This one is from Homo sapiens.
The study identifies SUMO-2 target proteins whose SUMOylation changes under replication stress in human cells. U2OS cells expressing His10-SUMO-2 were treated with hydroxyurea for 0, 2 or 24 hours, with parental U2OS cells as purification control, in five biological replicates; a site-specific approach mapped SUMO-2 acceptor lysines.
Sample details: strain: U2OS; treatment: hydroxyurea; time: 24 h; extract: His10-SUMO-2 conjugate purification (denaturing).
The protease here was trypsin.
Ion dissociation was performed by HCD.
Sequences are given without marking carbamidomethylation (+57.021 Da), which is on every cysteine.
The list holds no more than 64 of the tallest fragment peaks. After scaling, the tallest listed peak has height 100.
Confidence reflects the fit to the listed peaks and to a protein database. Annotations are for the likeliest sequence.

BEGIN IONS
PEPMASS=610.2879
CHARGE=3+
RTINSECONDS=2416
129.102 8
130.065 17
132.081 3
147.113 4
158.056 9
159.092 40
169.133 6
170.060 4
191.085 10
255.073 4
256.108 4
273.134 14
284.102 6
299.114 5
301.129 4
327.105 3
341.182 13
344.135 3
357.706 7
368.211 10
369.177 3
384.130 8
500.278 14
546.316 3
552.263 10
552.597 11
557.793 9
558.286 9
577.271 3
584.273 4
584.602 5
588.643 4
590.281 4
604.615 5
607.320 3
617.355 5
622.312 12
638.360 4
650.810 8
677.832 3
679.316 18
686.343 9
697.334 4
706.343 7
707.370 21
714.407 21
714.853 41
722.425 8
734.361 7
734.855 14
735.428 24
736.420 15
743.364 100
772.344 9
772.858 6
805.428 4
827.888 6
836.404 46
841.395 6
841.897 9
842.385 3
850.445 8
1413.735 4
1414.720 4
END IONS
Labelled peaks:
mz,ion
147.113,y1
546.316,y4
617.355,y5
714.407,y6
357.706,y6^2
500.278,y8^2
557.793,y9^2
622.312,y10^2
686.343,y11^2
714.853,y12^2
743.364,y13^2
836.404,y14^2
158.056,b1
344.135,b2
129.102,y1-H2O
677.832,y11-NH3^2
706.343,y12-NH3^2
734.361,y13-H2O^2
734.855,y13-NH3^2
827.888,y14-NH3^2
384.130,b3-NH3
604.615,prec-NH3^3
301.129,WGG internal
159.092,W immonium
Best candidate: [+43.0058]-NWGGQEDREPAGRWK (0.99)
Modified residues: carbamylation on the N-terminus; Chemical formula: C78H113N27O25; Theoretical neutral mass: 1827.8401 Da; Precursor mass error: +1.0 ppm; Share of listed intensity explained: 55%; Cleavages seen: 11 of 14; From protein: Pre-B-cell leukemia transcription factor-interacting protein 1 (PBXIP1, Q96AQ6); Species: Homo sapiens; Observed mass: 1827.842 Da; Order not shown by the fragments: R8-E9, G12-W14